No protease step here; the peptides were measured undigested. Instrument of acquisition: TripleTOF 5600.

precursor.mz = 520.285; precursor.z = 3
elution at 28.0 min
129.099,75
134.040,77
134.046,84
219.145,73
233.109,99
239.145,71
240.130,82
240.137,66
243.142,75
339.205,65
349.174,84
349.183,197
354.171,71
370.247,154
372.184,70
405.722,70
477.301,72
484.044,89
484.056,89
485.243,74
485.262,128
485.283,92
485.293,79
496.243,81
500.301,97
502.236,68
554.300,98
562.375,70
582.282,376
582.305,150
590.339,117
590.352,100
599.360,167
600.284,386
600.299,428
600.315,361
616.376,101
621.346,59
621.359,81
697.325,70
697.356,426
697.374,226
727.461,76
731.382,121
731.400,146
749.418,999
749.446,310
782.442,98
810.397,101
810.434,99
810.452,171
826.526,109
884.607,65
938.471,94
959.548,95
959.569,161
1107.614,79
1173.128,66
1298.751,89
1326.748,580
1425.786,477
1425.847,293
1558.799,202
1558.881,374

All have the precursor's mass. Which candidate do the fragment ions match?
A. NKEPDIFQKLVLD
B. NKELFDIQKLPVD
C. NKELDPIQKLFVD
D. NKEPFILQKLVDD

NKELDPIQKLFVD, candidate C. b and y ions matched in the spectrum: 6 for A, 7 for B, 17 for C and 4 for D.

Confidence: 0.99
Marked peaks:
- 134.046: y1
- 233.109: y2
- 243.142: b2
- 339.205: internal PIQ
- 349.183: b6++
- 354.171: b3-H2O
- 370.247: internal IQK
- 372.184: b3
- 405.722: b7++
- 485.262: b4
- 582.282: b5-H2O
- 590.339: b10++
- 600.299: b5
- 621.359: y5
- 697.356: b6
- 731.400: y6-H2O
- 749.418: y6
- 782.442: a7
- 810.434: b7
- 938.471: b8
- 959.548: y8
- 1298.751: y11-H2O
- 1326.748: b11
- 1425.786: b12